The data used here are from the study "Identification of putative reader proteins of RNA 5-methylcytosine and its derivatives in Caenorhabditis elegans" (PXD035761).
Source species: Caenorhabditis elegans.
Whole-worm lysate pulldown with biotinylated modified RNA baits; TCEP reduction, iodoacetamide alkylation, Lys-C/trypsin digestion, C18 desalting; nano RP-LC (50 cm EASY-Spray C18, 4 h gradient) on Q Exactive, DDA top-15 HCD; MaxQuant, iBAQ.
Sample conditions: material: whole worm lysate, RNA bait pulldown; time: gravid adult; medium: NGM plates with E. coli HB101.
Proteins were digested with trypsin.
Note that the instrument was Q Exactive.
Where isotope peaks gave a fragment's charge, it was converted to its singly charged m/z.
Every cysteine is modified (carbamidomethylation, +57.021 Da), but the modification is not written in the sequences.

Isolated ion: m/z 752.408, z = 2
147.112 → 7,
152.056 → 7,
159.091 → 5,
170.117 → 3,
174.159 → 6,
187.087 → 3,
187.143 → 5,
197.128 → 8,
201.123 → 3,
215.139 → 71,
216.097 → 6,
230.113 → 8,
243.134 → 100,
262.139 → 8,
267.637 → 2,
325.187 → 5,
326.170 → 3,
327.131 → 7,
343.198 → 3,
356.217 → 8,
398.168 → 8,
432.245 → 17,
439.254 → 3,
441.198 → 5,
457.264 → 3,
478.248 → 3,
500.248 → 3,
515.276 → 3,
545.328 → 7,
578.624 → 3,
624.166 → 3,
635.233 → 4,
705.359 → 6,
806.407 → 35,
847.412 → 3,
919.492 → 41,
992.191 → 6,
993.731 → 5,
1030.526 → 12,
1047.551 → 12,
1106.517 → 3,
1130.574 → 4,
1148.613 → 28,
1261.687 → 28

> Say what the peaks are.
147.112 [y1], 215.139 [a2], 230.113 [int. TQ], 243.134 [b2], 262.139 [y2], 325.187 [int. ITQ-H2O], 343.198 [int. ITQ], 356.217 [b3], 432.245 [y4], 439.254 [b4-H2O], 457.264 [b4], 515.276 [y9-H2O++], 545.328 [y5], 705.359 [y6], 806.407 [y7], 919.492 [y8], 1030.526 [y9-NH3], 1047.551 [y9], 1130.574 [y10-H2O], 1261.687 [y11]

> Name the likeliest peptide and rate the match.
1) IEITQLTCLGLDK (prob. 99%)

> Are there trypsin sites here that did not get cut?
None.